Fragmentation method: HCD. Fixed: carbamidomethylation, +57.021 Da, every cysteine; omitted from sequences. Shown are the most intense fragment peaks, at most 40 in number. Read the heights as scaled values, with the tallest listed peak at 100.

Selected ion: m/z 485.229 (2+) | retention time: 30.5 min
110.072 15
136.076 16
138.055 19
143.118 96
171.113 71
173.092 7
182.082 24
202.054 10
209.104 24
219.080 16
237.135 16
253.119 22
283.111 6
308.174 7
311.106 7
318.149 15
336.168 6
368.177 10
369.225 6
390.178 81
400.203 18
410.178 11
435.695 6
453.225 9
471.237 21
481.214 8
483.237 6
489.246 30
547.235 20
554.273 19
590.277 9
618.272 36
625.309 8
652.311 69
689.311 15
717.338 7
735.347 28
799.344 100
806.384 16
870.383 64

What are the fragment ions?
- y(6), 799.344
- a(2), 143.118
- y(3), 390.178
- b(2), 171.113
- y(5), 652.311
- y(7), 870.383
- y(4), 489.246
- y(6)-CH4SO, 735.347
- y(1), 182.082
- HA internal, 209.104
- y(2), 253.119
- y(4)-H2O, 471.237
- M(ox)YVH internal, 547.235
- y(7)-CH4SO, 806.384
- AM(ox) internal, 219.080
- imm Y, 136.076
- VH internal, 237.135
- b(3), 318.149
- imm H, 110.072
- M(ox)YV internal, 410.178
- b(4), 481.214
- VHA internal, 308.174
- M(ox)Y internal, 311.106
- b(6), 717.338
- y(7)++, 435.695
- M(ox)Y-CO internal, 283.111

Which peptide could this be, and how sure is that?
VAM(ox)YVHAY
Certainty: 0.99
Alternative assignments: none close

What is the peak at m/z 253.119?
The peak at m/z 253.119 comes from y(2), that is, the last 2 residues (AY), charge 1+.

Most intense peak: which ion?
m/z 799.344 is identified as y(6), representing the last 6 residues (MYVHAY), charge 1+.